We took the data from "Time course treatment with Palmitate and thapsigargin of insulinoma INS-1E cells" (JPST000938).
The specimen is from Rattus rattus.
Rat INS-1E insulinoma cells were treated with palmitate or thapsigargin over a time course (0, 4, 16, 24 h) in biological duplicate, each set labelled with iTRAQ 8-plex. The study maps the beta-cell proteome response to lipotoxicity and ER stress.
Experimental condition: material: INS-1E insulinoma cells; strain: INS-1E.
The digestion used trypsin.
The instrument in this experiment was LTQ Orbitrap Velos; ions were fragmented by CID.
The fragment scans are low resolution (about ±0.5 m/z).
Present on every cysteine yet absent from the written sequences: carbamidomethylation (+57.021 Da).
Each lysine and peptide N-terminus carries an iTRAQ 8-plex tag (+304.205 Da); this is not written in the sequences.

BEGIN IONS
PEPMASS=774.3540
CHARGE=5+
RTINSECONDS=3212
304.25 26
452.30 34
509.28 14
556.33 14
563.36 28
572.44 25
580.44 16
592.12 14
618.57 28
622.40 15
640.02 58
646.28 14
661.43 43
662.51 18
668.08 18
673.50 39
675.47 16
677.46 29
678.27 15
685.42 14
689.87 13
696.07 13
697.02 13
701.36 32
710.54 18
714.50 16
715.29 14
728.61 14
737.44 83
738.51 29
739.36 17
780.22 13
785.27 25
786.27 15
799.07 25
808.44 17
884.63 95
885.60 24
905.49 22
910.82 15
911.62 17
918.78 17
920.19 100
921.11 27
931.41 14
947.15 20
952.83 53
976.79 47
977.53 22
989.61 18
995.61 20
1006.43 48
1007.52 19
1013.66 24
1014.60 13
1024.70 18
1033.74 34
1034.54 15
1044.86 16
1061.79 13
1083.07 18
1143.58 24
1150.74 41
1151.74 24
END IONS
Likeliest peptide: M(ox)GIDFETGM(ox)HIPHNLAGDEVSHHTEDVEEER 99%
Chemical formula: C155[13C]7H247N46[15N]O59S2; Bonds covered: 16 of 30; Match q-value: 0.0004; Protein: RCG56048 (Brpf1, A6IBQ0); Residues: 738-768; Order not fixed by the main ion series: F5-E6, T7-H10, P12-H13, G17-H22, E25-D26, V27-E29, E30-R31
Fragment annotation: [(304.25, "y2"), (452.30, "b1"), (509.28, "b2"), (572.44, "y9^2+"), (622.40, "b3"), (661.43, "y5"), (662.51, "y5 isotope"), (701.36, "b16^3+"), (728.61, "b10^2+"), (737.44, "b4"), (738.51, "b4 isotope"), (884.63, "y15^2+"), (905.49, "y7"), (920.19, "y16^2+"), (952.83, "y25^3+"), (976.79, "y17^2+"), (995.61, "b6-18 or y26^3+"), (1006.43, "y8"), (1007.52, "y8 isotope"), (1013.66, "b6"), (1014.60, "b6 isotope"), (1033.74, "y18^2+"), (1143.58, "y9"), (1150.74, "y20^2+")]